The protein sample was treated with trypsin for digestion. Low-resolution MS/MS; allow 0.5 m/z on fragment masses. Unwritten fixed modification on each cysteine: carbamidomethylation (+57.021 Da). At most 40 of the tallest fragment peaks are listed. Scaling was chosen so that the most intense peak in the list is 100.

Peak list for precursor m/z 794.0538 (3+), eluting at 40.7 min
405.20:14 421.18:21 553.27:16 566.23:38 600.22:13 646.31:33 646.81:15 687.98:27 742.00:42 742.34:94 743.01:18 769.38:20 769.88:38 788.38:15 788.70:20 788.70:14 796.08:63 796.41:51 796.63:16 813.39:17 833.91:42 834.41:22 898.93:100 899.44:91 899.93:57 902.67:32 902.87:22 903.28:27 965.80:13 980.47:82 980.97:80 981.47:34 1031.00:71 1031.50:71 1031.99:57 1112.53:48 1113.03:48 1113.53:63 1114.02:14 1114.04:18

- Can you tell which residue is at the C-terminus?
  Arginine, i.e. R.

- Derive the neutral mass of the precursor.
  Mass (neutral) 2379.140 Da, computed as (m/z − 1.00728) × 3.

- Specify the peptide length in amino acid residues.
  19 amino acid residues.

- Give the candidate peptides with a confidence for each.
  {"GVYTYMQFVWNKKQSDVMR": "99%"}

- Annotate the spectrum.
  898.93 [y14++], 742.34 [y17+++], 980.47 [y15++], 1031.00 [y16++], 1113.03 [y17++], 833.91 [y13++], 566.23 [b5-H2O], 769.88 [y12++], 646.31 [y10++], 687.98 [y16+++], 421.18 [b4], 553.27 [y9++], 788.38 [parent-H2O+++], 405.20 [y3]

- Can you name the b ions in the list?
  b4.

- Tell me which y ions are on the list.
  y3, y9, y10, y12, y13, y14, y15, y16 and y17.

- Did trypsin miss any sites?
  Uncut after K12 and K13; total 2.